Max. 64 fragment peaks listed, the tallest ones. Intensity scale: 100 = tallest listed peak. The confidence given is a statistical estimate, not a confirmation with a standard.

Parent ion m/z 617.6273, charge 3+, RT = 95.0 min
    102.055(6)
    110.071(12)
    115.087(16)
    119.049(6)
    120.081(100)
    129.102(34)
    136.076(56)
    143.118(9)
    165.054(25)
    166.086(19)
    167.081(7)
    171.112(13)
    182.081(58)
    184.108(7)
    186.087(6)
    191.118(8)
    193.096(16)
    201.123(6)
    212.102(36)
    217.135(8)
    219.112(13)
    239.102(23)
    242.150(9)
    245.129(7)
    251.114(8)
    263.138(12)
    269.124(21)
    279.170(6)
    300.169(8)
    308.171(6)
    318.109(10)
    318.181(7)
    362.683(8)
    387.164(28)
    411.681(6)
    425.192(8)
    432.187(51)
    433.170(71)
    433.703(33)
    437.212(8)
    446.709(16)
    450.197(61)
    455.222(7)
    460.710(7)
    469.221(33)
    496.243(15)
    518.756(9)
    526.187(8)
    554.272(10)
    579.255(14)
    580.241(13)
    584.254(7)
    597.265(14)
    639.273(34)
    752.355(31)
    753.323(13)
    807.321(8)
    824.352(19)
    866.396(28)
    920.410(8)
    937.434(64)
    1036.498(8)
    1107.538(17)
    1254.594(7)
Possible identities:
1. IGHESDINAVAFFPNGY [firm]
Mods: none
Precursor error: -1.9 ppm
Explained intensity: 73%
Neutral mass: 1849.860 Da
Stretches of unproven order: I1-G2, S5-D6, P14-N15
Identified fragments:
102.055 imm. E
110.071 imm. H
120.081 imm. F
136.076 imm. Y
143.118 a2
171.112 b2
182.081 y1
184.108 int. PN-CO
186.087 int. NA
212.102 int. PN
217.135 int. FP-CO
219.112 b4++
239.102 y2
242.150 int. AVA
245.129 int. FP
269.124 int. PNG
308.171 b3
318.181 int. VAF
425.192 b8-NH3++
432.187 y4-H2O
433.170 y4-NH3
433.703 b8++
437.212 b4
450.197 y4
460.710 b9-NH3++
469.221 b9++
518.756 b10++
554.272 b11++
580.241 y5-NH3
597.265 y5
639.273 b6
752.355 b7
866.396 b8
920.410 b9-NH3
937.434 b9
1036.498 b10
1107.538 b11

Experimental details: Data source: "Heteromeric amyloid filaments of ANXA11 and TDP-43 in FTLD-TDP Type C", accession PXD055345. The sample was obtained from Homo sapiens. The sample: material: prefrontal cortex, sarkosyl-insoluble filament extract; clinical group: FTLD-TDP type C; extract: sarkosyl-insoluble, chymotrypsin digest; fraction: 4. The protease here was chymotrypsin. Tandem mass spectra were obtained on Q Exactive Plus by means of HCD fragmentation.